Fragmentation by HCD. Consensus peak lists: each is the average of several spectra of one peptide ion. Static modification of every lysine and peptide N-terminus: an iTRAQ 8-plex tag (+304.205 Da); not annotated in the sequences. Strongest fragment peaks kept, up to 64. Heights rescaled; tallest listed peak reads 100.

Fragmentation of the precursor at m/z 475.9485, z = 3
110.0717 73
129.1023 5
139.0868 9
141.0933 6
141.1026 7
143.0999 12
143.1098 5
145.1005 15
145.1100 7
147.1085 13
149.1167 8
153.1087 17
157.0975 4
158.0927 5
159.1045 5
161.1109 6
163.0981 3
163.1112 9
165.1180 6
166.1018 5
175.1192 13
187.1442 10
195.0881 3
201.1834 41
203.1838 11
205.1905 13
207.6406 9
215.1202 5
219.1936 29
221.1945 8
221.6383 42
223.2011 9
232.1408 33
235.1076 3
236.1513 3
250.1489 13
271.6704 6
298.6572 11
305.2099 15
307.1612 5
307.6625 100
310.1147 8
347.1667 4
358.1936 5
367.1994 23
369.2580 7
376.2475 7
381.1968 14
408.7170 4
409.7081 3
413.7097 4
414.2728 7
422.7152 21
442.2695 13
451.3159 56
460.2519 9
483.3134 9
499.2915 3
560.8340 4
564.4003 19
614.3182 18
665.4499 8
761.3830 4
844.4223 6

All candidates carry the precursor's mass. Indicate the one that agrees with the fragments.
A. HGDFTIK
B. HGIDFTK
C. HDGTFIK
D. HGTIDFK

Result: A, HGDFTIK.

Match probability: 0.99
Marked peaks: 110.0717 (imm. H), 221.6383 (b1++), 250.1489 (b2++), 298.6572 (b3-H2O++), 305.2099 (tag ion), 307.6625 (b3++), 381.1968 (b4++), 414.2728 (a1), 422.7152 (b5-H2O++), 442.2695 (b1), 451.3159 (y1), 499.2915 (b2), 564.4003 (y2), 614.3182 (b3), 665.4499 (y3), 761.3830 (b4), 844.4223 (b5-H2O)